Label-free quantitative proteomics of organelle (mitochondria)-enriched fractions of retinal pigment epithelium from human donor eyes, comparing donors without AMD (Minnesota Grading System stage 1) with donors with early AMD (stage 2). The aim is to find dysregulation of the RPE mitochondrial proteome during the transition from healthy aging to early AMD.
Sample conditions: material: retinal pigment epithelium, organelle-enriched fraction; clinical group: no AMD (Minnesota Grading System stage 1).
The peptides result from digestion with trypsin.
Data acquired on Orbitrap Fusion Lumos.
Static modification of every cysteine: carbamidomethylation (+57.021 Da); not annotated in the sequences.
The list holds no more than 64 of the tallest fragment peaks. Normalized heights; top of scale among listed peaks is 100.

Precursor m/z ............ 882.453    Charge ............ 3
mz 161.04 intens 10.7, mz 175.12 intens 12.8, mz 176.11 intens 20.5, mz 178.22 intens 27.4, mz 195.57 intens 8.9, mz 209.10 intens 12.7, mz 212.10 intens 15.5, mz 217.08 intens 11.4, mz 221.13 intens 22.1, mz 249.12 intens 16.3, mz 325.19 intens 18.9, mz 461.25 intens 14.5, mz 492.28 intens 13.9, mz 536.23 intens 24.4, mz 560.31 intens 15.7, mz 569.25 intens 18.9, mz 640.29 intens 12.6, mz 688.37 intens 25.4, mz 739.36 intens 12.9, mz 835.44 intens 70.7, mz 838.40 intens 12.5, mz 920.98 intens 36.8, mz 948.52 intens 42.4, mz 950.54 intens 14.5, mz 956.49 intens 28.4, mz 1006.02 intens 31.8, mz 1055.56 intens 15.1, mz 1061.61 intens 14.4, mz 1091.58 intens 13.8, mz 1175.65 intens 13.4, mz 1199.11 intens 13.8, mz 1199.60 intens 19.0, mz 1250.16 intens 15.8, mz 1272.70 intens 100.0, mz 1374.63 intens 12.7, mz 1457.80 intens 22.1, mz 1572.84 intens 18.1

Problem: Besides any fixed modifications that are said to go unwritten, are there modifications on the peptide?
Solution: No, none to report.

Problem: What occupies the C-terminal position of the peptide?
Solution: R, arginine.

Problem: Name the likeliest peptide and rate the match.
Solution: FTDTAVVAHMDGKPNLIFQVANTR
Conf.: 99%

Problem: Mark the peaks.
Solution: y11 (1272.70), y7 (835.44), y8 (948.52), y16^2 (920.98), y18^2 (1006.02), y17^2 (956.49), y6 (688.37), b5 (536.23), a2 (221.13), y13 (1457.80), int PNL (325.19), y14 (1572.84), b2 (249.12), y5 (560.31), y19^2 (1055.56), y4 (461.25), y9 (1061.61), y22^2 (1199.11), y10 (1175.65), y1 (175.12), int AH (209.10), int TD (217.08)

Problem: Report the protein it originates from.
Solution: Inward rectifier potassium channel 13 (KCNJ13, O60928), residues 172 to 195.

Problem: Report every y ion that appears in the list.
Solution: y1, y4, y5, y6, y7, y8, y9, y10, y11, y13, y14, y16, y17, y18, y19 and y22.

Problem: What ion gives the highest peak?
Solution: That peak, m/z 1272.70, is y11: the last 11 residues (PNLIFQVANTR), charge 1+.